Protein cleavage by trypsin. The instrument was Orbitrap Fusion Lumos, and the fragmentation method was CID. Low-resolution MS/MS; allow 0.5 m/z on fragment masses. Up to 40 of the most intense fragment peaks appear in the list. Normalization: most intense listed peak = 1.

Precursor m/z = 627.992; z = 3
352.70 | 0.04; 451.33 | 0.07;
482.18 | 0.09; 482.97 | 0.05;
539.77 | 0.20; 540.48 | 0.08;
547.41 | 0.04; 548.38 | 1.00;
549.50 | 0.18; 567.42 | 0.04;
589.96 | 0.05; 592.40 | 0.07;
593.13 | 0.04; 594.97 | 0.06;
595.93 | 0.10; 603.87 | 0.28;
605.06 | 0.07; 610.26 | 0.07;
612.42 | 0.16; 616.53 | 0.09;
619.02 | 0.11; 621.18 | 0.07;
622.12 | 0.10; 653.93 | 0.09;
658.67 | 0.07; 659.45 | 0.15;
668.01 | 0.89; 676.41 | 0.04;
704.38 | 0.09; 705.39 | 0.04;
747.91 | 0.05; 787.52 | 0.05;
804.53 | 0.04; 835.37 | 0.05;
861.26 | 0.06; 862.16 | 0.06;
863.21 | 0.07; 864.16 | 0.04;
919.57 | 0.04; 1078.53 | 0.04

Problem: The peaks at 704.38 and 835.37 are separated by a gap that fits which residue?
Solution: Gap of 130.99 observed, consistent with residue mass 131.04 for methionine (M).

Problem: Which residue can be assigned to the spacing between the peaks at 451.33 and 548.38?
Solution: The observed gap, 97.05, agrees with the residue mass of proline (P), 97.05.

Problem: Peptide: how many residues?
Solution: A total of 10 residues.

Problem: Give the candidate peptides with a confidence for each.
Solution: (tmtpro)-MMHMQDQQPK(tmtpro)
How sure: 99%

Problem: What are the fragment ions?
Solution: 548.38 y2; 668.01 b8(2+); 603.87 b7(2+); 539.77 b6(2+); 549.50 y2 M+1; 659.45 y3-NH3 or b8-NH3(2+); 622.12 parent-H2O(3+); 704.38 b3; 482.18 b5(2+); 451.33 y1; 835.37 b4; 787.52 y4-NH3; 589.96 y7(2+); 919.57 y5; 352.70 b3(2+); 705.39 b3 M+1; 804.53 y4; 1078.53 b6; 567.42 b2

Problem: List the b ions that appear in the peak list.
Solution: b2, b3, b4, b5, b6, b7 and b8.

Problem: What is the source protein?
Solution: Prosaposin (Psap, A0ABZ3NN69), residues 255 to 264.

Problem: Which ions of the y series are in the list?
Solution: y1, y2, y4, y5 and y7.